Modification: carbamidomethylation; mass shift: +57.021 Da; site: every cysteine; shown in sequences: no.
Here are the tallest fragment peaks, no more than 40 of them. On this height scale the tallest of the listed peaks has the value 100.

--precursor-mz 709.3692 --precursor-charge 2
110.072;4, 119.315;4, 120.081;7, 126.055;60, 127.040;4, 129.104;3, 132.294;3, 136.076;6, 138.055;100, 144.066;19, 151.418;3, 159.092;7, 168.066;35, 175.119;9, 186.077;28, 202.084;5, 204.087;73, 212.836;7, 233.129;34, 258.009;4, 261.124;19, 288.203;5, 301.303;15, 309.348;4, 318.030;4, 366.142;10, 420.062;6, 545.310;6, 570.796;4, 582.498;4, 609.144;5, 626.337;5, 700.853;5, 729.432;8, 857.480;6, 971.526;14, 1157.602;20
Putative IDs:
* PYWNQALQELR, confident, 99%
Mods: none
Formula: C65H96N18O18
Mass error: +6.2 ppm
Bond coverage: 7 of 10
Source protein: Fibroblast growth factor-binding protein 2 (FGFBP2, Q9BYJ0)
Protein positions: 90-100
Matched peaks:
y1	175.119
y2	288.203
y4	545.310
y6	729.432
y7	857.480
y8	971.526
y9	1157.602
b2	261.124
y9-NH3^2+	570.796
a2	233.129
p-NH3^2+	700.853
Y immonium	136.076
W immonium	159.092

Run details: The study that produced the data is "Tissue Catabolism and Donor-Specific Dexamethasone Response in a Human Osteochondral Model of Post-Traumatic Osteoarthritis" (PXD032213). Material from Homo sapiens was analysed. Experimental condition: material: articular cartilage; clinical group: normal (Collins grade 0-1); treatment: no treatment; time: 21 days culture; medium: low-glucose phenol red-free DMEM. Proteins were cut into peptides with trypsin. Fragment spectra were generated by HCD and measured on Q Exactive HF-X.